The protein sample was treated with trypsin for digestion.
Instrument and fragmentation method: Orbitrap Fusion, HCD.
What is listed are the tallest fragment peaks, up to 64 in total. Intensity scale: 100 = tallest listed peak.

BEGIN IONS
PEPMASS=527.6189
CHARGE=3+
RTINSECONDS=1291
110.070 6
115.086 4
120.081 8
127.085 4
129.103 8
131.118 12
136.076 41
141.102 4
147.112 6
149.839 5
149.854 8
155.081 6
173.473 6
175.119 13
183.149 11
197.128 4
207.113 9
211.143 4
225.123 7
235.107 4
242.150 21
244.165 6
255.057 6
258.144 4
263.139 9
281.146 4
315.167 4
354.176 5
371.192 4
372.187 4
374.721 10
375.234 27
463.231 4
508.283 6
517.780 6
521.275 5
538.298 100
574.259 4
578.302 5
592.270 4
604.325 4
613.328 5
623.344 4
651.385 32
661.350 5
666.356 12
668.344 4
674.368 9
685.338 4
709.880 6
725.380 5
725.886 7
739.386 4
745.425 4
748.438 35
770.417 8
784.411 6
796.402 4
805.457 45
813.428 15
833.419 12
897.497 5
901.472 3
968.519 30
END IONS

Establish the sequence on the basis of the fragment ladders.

The precursor m/z of 527.6189 at charge 3+ translates to a neutral mass of 1579.835 Da.

y series | from C-terminus | start H2O + H+ (19.018):
y1 175.119: +156.101 = R
y3 375.234: +200.115 = a gap, perhaps L/I + S, or T + V
y4 538.298: +163.064 = Y
y5 651.385: +113.087 = L/I
y6 748.438: +97.053 = P
y7 805.457: +57.019 = G
y8 968.519: +163.062 = Y
Mass difference, last y ion to MH+: 612.32 = residues not identified by this step

Reading from the N-terminal end, the b series starts at a proton (1.007):
b2 242.150: +241.143 = a gap, perhaps L/I + Q
b3 371.192: +129.042 = E
b 613.328: +242.136 = a gap, perhaps E + L/I, or K + N
b 833.419: +220.091 = a gap, perhaps G + Y

These singly charged ions give only part of the sequence: [241.143 Da]E[242.136 Da]YGPLY[200.115 Da]R. L is written for L/I.

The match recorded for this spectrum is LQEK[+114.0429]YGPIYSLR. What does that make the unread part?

LQ weighs 241.143, for the gap of 241.143.
K[+114.0429] weighs 242.138, for the gap of 242.136.
SL weighs 200.116, for the gap of 200.115.
Total: 1579.836 Da calculated, 1579.835 Da from the precursor.

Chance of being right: 99%
Matched peaks:
127.09 → int GP-CO
136.08 → Imm-Y
155.08 → int GP
175.12 → y1
183.15 → int PI-CO
211.14 → int PI
225.12 → b2-NH3
242.15 → b2
354.18 → int EK[+114.0429]-H2O
371.19 → b3
372.19 → int EK[+114.0429]
374.72 → y6++
375.23 → y3
463.23 → int K[+114.0429]YG
521.28 → y4-NH3
538.30 → y4
592.27 → int EK[+114.0429]YG
613.33 → b4
651.39 → y5
661.35 → y10-H2O++
725.38 → y11-H2O++
725.89 → y11-H2O++ iso1
748.44 → y6
805.46 → y7
833.42 → b6
968.52 → y8